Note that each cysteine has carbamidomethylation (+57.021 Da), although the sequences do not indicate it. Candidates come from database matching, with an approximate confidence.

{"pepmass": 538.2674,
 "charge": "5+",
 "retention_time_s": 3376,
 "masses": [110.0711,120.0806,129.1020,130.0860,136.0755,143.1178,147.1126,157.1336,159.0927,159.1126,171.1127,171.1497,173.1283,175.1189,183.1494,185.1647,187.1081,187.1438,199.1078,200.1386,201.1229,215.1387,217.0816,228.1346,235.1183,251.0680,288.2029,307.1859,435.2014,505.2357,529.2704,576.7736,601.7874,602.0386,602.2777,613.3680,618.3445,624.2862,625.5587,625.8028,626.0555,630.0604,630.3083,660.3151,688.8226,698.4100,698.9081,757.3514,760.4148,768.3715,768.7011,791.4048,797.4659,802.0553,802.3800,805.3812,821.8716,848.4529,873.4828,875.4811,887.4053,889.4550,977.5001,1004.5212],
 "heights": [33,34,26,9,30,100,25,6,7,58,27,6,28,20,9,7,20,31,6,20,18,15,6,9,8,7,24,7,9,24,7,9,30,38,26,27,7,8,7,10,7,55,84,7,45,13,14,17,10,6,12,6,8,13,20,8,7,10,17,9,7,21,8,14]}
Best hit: GLLTIRYPMEHGVVRDWNDMER, probability 99%
Precursor error: -3.8 ppm | Bonds covered: 11 of 21 | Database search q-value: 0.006 | Observed mass: 2686.301 Da
Marked peaks: imm. H 110.0711 | imm. Y 136.0755 | a2 143.1178 | imm. W 159.0927 | b2 171.1127 | y1 175.1189 | y3 435.2014 | y12^3+ 505.2357 | y15^3+ 624.2862 | y10^2+ 660.3151 | y11^2+ 688.8226 | y12^2+ 757.3514 | y18^3+ 768.3715 | y18^3+ iso1 768.7011 | y19^3+ 802.0553 | y13^2+ 821.8716 | y14^2+ 887.4053

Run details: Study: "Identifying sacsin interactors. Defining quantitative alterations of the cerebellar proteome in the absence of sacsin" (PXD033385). Species listed for the study: Homo sapiens and Mus musculus. The sample: strain: C57BL/6; material: cerebellum; genotype: Sacs knockout; extract: whole tissue lysate (8 M urea); method: Orbitrap Exploris 480. Protein digestion was performed with trypsin. Fragmentation used: HCD.